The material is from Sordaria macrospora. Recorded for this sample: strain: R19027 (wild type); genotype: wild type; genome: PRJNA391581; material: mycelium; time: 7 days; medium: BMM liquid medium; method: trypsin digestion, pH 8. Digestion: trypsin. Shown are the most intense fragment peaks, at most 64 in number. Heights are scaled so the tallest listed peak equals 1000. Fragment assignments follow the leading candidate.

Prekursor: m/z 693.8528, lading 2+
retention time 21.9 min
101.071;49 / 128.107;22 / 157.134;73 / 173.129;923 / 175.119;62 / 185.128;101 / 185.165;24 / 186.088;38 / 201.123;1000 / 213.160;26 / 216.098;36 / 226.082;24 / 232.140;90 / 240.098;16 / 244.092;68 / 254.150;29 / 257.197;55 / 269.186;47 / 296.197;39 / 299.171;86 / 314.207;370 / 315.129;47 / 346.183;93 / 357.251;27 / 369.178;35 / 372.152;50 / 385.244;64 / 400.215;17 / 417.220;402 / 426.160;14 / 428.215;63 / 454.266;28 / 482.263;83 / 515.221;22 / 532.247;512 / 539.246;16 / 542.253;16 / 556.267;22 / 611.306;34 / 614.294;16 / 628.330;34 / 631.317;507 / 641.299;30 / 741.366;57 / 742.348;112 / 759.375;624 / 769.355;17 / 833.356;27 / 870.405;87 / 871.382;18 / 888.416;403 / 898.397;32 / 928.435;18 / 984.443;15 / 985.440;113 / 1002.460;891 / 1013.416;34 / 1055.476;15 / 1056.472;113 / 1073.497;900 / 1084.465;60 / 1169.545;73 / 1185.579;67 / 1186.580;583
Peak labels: 175.119 y1 +R | 232.140 y2 +G | 346.183 y3 +N | 417.220 y4 +A | 532.247 y5 +D | 631.317 y6 +V | 759.375 y7 +Q | 888.416 y8 +E | 1002.460 y9 +N | 1073.497 y10 +A | 1186.580 y11 +L | 201.123 b2 +TV | 314.207 b3 +L | 385.244 b4 +A | 628.330 b6 +NE | 515.221 y5-NH3 | 614.294 y6-NH3 | 741.366 y7-H2O | 742.348 y7-NH3 | 870.405 y8-H2O | 871.382 y8-NH3 | 984.443 y9-H2O | 985.440 y9-NH3 | 1056.472 y10-NH3 | 1169.545 y11-NH3 | 296.197 b3-H2O | 482.263 b5-NH3 | 611.306 b6-NH3 | 173.129 a2 | 357.251 a4 | 157.134 LA-CO internal | 185.128 LA internal | 185.165 VL-CO internal | 186.088 AN internal | 213.160 VL internal | 216.098 NE-CO internal | 226.082 NE-H2O internal | 244.092 NE internal | 299.171 LAN internal | 315.129 ANE internal | 372.152 NEQ internal | 428.215 LANE internal | 101.071 Imm-Q
Proposed peptide: TVLANEQVDANGR
Confidence in the match: firm
Formula: C56H95N19O22
Monoisotopic mass: 1385.6899 Da
Precursor mass error: +0.8 ppm
Matched intensity: 94%
Protein's organism: Sordaria macrospora
Measured neutral mass: 1385.691 Da
Order taken from the database: T1-V2